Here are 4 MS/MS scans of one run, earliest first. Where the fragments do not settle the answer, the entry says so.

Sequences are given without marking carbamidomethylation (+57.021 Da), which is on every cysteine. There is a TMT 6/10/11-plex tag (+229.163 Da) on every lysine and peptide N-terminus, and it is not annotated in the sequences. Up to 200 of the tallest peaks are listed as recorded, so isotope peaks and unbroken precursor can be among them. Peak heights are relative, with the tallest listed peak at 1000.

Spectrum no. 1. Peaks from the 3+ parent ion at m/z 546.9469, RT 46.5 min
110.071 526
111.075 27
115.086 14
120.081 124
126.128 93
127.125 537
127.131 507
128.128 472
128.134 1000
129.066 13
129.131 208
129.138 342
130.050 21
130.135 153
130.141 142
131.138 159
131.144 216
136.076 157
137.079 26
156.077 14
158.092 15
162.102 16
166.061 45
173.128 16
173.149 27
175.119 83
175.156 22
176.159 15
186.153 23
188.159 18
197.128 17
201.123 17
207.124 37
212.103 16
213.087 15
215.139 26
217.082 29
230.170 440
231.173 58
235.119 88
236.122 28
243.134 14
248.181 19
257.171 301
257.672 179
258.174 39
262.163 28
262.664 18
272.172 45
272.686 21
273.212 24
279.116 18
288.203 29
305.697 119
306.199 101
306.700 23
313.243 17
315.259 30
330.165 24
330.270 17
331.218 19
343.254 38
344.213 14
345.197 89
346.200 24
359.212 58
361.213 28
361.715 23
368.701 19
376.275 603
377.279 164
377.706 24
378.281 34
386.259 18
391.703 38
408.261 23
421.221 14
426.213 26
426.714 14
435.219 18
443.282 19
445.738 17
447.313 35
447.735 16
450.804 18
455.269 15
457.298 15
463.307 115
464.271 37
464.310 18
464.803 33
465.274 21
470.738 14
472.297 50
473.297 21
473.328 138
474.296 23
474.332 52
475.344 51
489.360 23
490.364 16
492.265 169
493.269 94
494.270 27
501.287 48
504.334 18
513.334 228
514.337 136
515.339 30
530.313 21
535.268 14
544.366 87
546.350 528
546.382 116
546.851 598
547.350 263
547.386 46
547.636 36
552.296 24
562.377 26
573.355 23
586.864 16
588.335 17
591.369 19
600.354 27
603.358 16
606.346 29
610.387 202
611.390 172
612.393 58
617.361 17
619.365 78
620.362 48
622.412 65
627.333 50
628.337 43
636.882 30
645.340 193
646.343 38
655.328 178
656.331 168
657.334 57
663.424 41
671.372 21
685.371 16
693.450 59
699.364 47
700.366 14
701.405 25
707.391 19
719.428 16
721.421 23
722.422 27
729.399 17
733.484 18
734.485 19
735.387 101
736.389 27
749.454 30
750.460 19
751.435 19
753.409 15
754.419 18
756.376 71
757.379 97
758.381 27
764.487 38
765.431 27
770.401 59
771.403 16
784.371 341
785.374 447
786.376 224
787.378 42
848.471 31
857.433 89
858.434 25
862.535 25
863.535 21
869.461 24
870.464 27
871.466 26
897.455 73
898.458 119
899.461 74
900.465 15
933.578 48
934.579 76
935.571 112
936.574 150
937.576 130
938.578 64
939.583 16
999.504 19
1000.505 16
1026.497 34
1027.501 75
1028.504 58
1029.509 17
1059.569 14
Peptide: GGVSDHSAFMFVR
Assignment confidence: high
Alternative assignments: nothing close
Modifications: only the fixed ones | Molecular formula: C70[13C]4H112N19[15N]O20S | Cleavages seen: 9 of 12 | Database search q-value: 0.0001 | From protein: Myomesin 2 (Myom2, Q14BI5) | Position in protein: 361-373 | Organism: Mus musculus | Measured neutral mass: 1637.819 Da | Order taken from the database: G1-G2, M10-V12
Annotated peaks: [(175.119, "y1+"), (552.296, "y4+"), (699.364, "y5+"), (770.401, "y6+"), (857.433, "y7+"), (344.213, "b2+"), (443.282, "b3+"), (530.313, "b4+"), (645.340, "b5+"), (391.703, "b6++"), (435.219, "b7++"), (470.738, "b8++"), (158.092, "y1-NH3+"), (535.268, "y4-NH3+"), (627.333, "b5-H2O+"), (426.213, "b7-H2O++"), (110.071, "imm. H"), (120.081, "imm. F"), (230.170, "intact tag"), (126.128, "reporter"), (127.125, "reporter"), (127.131, "reporter"), (128.128, "reporter"), (128.134, "reporter"), (129.131, "reporter"), (129.138, "reporter"), (130.135, "reporter"), (130.141, "reporter"), (131.138, "reporter"), (131.144, "reporter"), (111.075, "imm. H M+1"), (231.173, "intact tag M+1"), (426.714, "b7-H2O++ M+1"), (646.343, "b5+ M+1"), (700.366, "y5+ M+1"), (771.403, "y6+ M+1"), (858.434, "y7+ M+1")]
Further peaks fit a co-eluting peptide: DFYELEPHK (3+, m/z 545.96): y1+ 376.275, b2+ 492.265, y2+ 513.334, y3+ 610.387, b3+ 655.328, b4+ 784.371, b5+ 897.455, b6+ 1026.497

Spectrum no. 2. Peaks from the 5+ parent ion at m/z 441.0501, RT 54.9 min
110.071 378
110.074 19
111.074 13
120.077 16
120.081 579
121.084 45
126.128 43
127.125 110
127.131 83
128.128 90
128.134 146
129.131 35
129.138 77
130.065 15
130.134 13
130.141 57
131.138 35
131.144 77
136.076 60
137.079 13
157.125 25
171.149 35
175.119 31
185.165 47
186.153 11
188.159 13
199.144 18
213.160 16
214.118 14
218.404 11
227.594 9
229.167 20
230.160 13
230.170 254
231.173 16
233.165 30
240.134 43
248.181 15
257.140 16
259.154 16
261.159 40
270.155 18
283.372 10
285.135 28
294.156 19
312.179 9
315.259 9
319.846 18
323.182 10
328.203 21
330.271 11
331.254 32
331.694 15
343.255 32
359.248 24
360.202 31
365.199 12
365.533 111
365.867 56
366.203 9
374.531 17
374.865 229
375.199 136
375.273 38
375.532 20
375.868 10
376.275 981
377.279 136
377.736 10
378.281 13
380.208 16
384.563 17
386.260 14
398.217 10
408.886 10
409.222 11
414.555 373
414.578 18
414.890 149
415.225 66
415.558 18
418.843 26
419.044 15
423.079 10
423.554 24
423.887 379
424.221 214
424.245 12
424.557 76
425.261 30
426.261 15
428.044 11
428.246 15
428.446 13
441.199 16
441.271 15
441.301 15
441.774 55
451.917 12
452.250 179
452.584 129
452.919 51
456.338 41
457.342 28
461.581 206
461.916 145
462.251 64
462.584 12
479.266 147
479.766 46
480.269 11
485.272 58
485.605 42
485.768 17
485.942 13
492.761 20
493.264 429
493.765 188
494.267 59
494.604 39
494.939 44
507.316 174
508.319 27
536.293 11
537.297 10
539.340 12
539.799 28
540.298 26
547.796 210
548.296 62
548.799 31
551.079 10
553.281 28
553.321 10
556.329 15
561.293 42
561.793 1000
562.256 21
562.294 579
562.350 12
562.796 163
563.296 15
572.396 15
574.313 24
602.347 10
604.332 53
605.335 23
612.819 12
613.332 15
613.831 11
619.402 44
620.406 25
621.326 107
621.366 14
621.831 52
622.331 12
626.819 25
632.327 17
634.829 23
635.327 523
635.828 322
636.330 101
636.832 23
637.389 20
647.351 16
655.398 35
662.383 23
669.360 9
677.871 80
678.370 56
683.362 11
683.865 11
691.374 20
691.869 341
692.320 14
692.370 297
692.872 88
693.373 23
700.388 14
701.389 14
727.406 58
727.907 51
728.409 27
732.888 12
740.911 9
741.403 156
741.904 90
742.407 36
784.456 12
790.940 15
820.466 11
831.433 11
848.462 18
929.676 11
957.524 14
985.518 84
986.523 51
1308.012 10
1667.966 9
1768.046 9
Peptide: FREWHHFLVVNMK
Assignment confidence: high
Alternative assignments: nothing close
Modifications: only the fixed ones | Molecular formula: C99[13C]8H159N25[15N]2O21S | Cleavages seen: 10 of 12 | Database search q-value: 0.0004 | From protein: Phosphatidylethanolamine-binding protein 1 (Pebp1, P70296) | Position in protein: 81-93 | Organism: Mus musculus | Measured neutral mass: 2200.214 Da | Order taken from the database: F1-E3
Annotated peaks: [(376.275, "y1+"), (507.316, "y2+"), (662.383, "b3+"), (331.694, "b3++"), (848.462, "b4+"), (985.518, "b5+"), (493.264, "b5++"), (561.793, "b6++"), (374.865, "b6+++"), (635.327, "b7++"), (423.887, "b7+++"), (691.869, "b8++"), (461.581, "b8+++"), (741.403, "b9++"), (790.940, "b10++"), (359.248, "y1-NH3+"), (604.332, "y3-NH3+"), (323.182, "b3-NH3++"), (831.433, "b4-NH3+"), (553.281, "b6-NH3++"), (626.819, "b7-NH3++"), (683.362, "b8-NH3++"), (732.888, "b9-NH3++"), (820.466, "a4+"), (957.524, "a5+"), (171.149, "int VV-CO"), (185.165, "int LV-CO"), (199.144, "int VV"), (213.160, "int LV"), (214.118, "int VN"), (233.165, "int FL-CO"), (257.140, "int HF-CO"), (261.159, "int FL"), (285.135, "int HF"), (398.217, "int HFL"), (110.071, "imm. H"), (120.081, "imm. F"), (230.170, "intact tag"), (126.128, "reporter"), (127.125, "reporter"), (127.131, "reporter"), (128.128, "reporter"), (128.134, "reporter"), (129.131, "reporter"), (129.138, "reporter"), (130.134, "reporter"), (130.141, "reporter"), (131.138, "reporter"), (131.144, "reporter"), (111.074, "imm. H M+1"), (121.084, "imm. F M+1"), (231.173, "intact tag M+1"), (375.199, "b6+++ M+1"), (375.532, "b6+++ M+2"), (375.868, "b6+++ M+3"), (377.279, "y1+ M+1"), (378.281, "y1+ M+2"), (424.221, "b7+++ M+1"), (424.557, "b7+++ M+2"), (461.916, "b8+++ M+1"), (462.251, "b8+++ M+2"), (462.584, "b8+++ M+3"), (493.765, "b5++ M+1"), (494.267, "b5++ M+2"), (508.319, "y2+ M+1"), (562.294, "b6++ M+1"), (562.796, "b6++ M+2"), (563.296, "b6++ M+3"), (605.335, "y3-NH3+ M+1"), (635.828, "b7++ M+1"), (636.330, "b7++ M+2"), (636.832, "b7++ M+3"), (683.865, "b8-NH3++ M+1"), (692.370, "b8++ M+1"), (692.872, "b8++ M+2"), (693.373, "b8++ M+3"), (741.904, "b9++ M+1"), (742.407, "b9++ M+2"), (986.523, "b5+ M+1")]

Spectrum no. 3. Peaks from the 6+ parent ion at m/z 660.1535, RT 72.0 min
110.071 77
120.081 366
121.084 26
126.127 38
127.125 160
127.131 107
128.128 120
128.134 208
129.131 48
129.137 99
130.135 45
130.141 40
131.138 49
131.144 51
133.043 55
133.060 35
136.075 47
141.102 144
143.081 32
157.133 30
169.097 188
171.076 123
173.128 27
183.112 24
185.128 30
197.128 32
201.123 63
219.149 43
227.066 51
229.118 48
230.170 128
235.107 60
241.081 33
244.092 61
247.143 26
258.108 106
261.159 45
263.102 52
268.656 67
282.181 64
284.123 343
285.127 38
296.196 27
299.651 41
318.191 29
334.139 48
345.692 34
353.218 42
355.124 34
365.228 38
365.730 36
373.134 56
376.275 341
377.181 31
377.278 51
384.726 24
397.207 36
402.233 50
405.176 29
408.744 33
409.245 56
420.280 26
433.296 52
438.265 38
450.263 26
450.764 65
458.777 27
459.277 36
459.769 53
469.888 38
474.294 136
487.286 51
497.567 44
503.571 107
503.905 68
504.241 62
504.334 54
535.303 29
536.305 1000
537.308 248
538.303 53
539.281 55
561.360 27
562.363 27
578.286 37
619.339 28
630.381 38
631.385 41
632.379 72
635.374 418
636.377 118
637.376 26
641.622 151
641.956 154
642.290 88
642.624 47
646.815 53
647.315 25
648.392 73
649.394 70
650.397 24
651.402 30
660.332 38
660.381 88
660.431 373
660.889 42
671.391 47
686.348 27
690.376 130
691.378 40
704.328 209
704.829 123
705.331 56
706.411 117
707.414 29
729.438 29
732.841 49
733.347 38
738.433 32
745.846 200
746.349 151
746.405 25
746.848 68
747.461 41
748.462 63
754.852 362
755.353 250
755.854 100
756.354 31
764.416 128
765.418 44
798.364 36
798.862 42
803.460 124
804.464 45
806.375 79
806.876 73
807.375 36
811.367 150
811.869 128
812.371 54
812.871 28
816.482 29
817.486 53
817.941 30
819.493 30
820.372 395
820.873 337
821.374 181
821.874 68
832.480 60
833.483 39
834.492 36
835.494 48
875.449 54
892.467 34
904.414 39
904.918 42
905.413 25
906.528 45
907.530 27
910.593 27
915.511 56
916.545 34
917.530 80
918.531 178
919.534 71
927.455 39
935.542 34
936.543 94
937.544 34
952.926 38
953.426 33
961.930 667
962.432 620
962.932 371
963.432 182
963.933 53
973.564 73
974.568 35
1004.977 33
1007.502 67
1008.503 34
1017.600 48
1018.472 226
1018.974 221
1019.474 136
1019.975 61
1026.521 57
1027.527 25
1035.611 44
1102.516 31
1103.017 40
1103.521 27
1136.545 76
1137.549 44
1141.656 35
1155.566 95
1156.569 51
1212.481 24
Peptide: AHCLSEVEHDTMPADLPAIAADFVEDQEVCK
Assignment confidence: high
Alternative assignments: nothing close
Modifications: only the fixed ones | Molecular formula: C164[13C]8H269N41[15N]2O57S3 | Cleavages seen: 20 of 30 | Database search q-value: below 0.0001 | From protein: Albumin (Alb, P07724) | Position in protein: 311-341 | Organism: Mus musculus | Measured neutral mass: 3954.877 Da | Order taken from the database: A1-H2, L4-E6, P13-A14, P17-A18, I19-V24
Annotated peaks: [(376.275, "y1+"), (536.305, "y2+"), (268.656, "y2++"), (635.374, "y3+"), (318.191, "y3++"), (764.416, "y4+"), (892.467, "y5+"), (1007.502, "y6+"), (1136.545, "y7+"), (438.265, "b2+"), (299.651, "b3++"), (927.455, "b6+"), (1026.521, "b7+"), (1155.566, "b8+"), (578.286, "b8++"), (646.815, "b9++"), (704.328, "b10++"), (469.888, "b10+++"), (754.852, "b11++"), (503.571, "b11+++"), (820.372, "b12++"), (904.414, "b14++"), (961.930, "b15++"), (641.622, "b15+++"), (1018.472, "b16++"), (1102.516, "b18++"), (746.405, "y4-H2O+"), (875.449, "y5-NH3+"), (745.846, "b11-H2O++"), (811.367, "b12-H2O++"), (952.926, "b15-H2O++"), (141.102, "int PA-CO"), (143.081, "int AA"), (157.133, "int AI-CO"), (169.097, "int PA"), (173.128, "int LS-CO"), (183.112, "int LS-H2O"), (185.128, "int AI"), (201.123, "int LS"), (219.149, "int FV-CO"), (229.118, "int EV"), (235.107, "int DF-CO"), (244.092, "int DQ"), (247.143, "int FV"), (258.108, "int QE"), (263.102, "int DF"), (282.181, "int LPA"), (284.123, "int PAD"), (334.139, "int ADF"), (353.218, "int PAIA"), (355.124, "int EDQ-H2O"), (373.134, "int EDQ"), (397.207, "int PADL"), (405.176, "int AADF"), (539.281, "int PAIAAD"), (110.071, "imm. H"), (120.081, "imm. F"), (133.043, "imm. C(cam)"), (230.170, "intact tag"), (126.127, "reporter"), (127.125, "reporter"), (127.131, "reporter"), (128.128, "reporter"), (128.134, "reporter"), (129.131, "reporter"), (129.137, "reporter"), (130.135, "reporter"), (130.141, "reporter"), (131.138, "reporter"), (131.144, "reporter"), (121.084, "imm. F M+1"), (285.127, "int PAD M+1"), (377.278, "y1+ M+1"), (503.905, "b11+++ M+1"), (504.241, "b11+++ M+2"), (537.308, "y2+ M+1"), (636.377, "y3+ M+1"), (637.376, "y3+ M+2"), (641.956, "b15+++ M+1"), (642.290, "b15+++ M+2"), (642.624, "b15+++ M+3"), (647.315, "b9++ M+1"), (704.829, "b10++ M+1"), (705.331, "b10++ M+2"), (746.349, "b11-H2O++ M+1"), (746.848, "b11-H2O++ M+2"), (755.353, "b11++ M+1"), (755.854, "b11++ M+2"), (756.354, "b11++ M+3"), (765.418, "y4+ M+1"), (811.869, "b12-H2O++ M+1"), (812.371, "b12-H2O++ M+2"), (812.871, "b12-H2O++ M+3"), (820.873, "b12++ M+1"), (821.374, "b12++ M+2"), (821.874, "b12++ M+3"), (904.918, "b14++ M+1"), (905.413, "b14++ M+2"), (953.426, "b15-H2O++ M+1"), (962.432, "b15++ M+1"), (962.932, "b15++ M+2"), (963.432, "b15++ M+3"), (1008.503, "y6+ M+1"), (1018.974, "b16++ M+1"), (1019.474, "b16++ M+2"), (1019.975, "b16++ M+3"), (1027.527, "b7+ M+1"), (1103.017, "b18++ M+1"), (1103.521, "b18++ M+2"), (1137.549, "y7+ M+1"), (1156.569, "b8+ M+1")]
Further peaks fit a co-eluting peptide: FGANAILGVSLAVCK (3+, m/z 660.06): b4+ 619.339, b5+ 690.376, y4+ 706.411, b6+ 803.460, y5+ 819.493, y6+ 906.528, b7+ 916.545, b8+ 973.564

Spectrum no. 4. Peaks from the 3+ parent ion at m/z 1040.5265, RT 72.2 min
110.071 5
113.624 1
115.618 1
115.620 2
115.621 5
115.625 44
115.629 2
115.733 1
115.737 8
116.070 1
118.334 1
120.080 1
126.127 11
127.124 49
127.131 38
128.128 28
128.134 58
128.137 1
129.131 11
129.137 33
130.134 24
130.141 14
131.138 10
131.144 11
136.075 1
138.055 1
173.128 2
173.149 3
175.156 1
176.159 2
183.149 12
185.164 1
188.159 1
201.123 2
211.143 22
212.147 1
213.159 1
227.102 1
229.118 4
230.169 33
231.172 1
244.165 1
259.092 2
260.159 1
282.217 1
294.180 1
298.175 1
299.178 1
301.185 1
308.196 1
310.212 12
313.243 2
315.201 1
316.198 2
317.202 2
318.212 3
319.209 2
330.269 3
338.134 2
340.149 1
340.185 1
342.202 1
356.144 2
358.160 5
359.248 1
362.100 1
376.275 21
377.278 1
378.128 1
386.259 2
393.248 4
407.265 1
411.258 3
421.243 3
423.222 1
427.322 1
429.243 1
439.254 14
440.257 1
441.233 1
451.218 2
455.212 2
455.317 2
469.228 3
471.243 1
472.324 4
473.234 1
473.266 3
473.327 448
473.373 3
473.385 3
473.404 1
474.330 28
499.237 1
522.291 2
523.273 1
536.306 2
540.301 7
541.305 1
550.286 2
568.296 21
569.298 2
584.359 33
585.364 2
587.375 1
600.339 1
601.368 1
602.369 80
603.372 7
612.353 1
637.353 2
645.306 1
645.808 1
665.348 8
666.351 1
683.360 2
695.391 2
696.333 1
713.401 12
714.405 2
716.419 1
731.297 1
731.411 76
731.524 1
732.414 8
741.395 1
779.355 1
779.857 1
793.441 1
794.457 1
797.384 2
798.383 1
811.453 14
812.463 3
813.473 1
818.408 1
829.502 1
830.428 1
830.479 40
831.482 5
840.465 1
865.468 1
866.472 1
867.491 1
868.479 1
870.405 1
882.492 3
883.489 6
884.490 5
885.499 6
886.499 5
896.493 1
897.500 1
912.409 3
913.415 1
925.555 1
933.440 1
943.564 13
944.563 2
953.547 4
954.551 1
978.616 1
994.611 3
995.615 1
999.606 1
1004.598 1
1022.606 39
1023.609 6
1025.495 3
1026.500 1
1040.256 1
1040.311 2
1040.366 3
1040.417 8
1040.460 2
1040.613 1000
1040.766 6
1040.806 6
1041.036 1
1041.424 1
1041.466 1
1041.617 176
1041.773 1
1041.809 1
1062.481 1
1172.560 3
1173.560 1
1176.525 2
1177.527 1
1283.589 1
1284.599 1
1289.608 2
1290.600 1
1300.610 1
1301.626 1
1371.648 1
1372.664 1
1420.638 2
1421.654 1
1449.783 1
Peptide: SPWSMDENLMHISYEAGILENPK
Assignment confidence: low
Alternative assignments: SPWSMDENLMHISYEAGILNEPK (very low)
Measured neutral mass: 3118.558 Da
Annotated peaks for the leading candidate: [(376.275, "y1+"), (473.327, "y2+"), (587.375, "y3+"), (716.419, "y4+"), (829.502, "y5+"), (999.606, "y7+"), (1449.783, "y11+"), (317.202, "b1+"), (600.339, "b3+"), (818.408, "b5+"), (933.440, "b6+"), (1062.481, "b7+"), (1176.525, "b8+"), (1289.608, "b9+"), (1420.638, "b10+"), (779.355, "b11++"), (359.248, "y1-NH3+"), (455.317, "y2-H2O+"), (925.555, "y6-NH3+"), (870.405, "b13-H2O++"), (386.259, "a2+"), (173.128, "int IS-CO"), (201.123, "int IS"), (110.071, "imm. H"), (136.075, "imm. Y"), (230.169, "intact tag"), (126.127, "reporter"), (127.124, "reporter"), (127.131, "reporter"), (128.128, "reporter"), (128.134, "reporter"), (128.137, "reporter"), (129.131, "reporter"), (129.137, "reporter"), (130.134, "reporter"), (130.141, "reporter"), (131.138, "reporter"), (131.144, "reporter"), (231.172, "intact tag M+1"), (377.278, "y1+ M+1"), (779.857, "b11++ M+1"), (1177.527, "b8+ M+1")]

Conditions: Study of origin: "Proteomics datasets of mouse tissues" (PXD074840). Origin (species): Mus musculus. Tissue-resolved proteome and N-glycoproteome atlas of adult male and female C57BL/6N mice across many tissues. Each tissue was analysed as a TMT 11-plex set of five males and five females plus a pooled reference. Experimental condition: strain: C57BL/6N; sex: male and female mixed in TMT set. The peptides result from digestion with trypsin. The spectra come from Orbitrap Exploris 240, and fragmentation was by HCD.